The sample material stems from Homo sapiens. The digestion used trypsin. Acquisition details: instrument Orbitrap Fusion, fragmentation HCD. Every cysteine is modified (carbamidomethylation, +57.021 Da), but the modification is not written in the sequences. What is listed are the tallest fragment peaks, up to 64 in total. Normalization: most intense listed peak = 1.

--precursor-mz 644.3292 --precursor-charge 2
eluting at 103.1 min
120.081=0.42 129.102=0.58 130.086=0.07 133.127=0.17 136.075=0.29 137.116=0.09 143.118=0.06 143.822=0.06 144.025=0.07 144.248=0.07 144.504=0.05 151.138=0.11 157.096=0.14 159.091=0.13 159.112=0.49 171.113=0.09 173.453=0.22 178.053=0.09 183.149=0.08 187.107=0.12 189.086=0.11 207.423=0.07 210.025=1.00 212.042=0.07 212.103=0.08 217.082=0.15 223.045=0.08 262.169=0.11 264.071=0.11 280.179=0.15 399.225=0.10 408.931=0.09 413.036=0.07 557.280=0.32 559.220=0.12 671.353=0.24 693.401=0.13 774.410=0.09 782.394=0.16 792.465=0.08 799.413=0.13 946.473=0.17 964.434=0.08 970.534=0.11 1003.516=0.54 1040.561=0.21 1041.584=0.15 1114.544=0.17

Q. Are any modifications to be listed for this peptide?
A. Yes. Modification(s): a SILAC label on K11.

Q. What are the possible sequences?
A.
1. GVQGFQDYIEK[+4.0251] (prob. 99%)

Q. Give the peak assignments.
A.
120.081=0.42[imm(F)] 129.102=0.58[a2] 130.086=0.07[none] 133.127=0.17[y1-H2O] 136.075=0.29[imm(Y)] 137.116=0.09[none] 143.118=0.06[none] 143.822=0.06[none] 144.025=0.07[none] 144.248=0.07[none] 144.504=0.05[none] 151.138=0.11[y1] 157.096=0.14[b2] 159.091=0.13[none] 159.112=0.49[none] 171.113=0.09[none] 173.453=0.22[none] 178.053=0.09[none] 183.149=0.08[none] 187.107=0.12[none] 189.086=0.11[none] 207.423=0.07[none] 210.025=1.00[none] 212.042=0.07[none] 212.103=0.08[none] 217.082=0.15[none] 223.045=0.08[none] 262.169=0.11[y2-H2O] 264.071=0.11[none] 280.179=0.15[y2] 399.225=0.10[none] 408.931=0.09[none] 413.036=0.07[none] 557.280=0.32[y9-H2O++] 559.220=0.12[none] 671.353=0.24[y5] 693.401=0.13[none] 774.410=0.09[none] 782.394=0.16[none] 792.465=0.08[none] 799.413=0.13[y6] 946.473=0.17[y7] 964.434=0.08[none] 970.534=0.11[none] 1003.516=0.54[none] 1040.561=0.21[none] 1041.584=0.15[none] 1114.544=0.17[y9-NH3]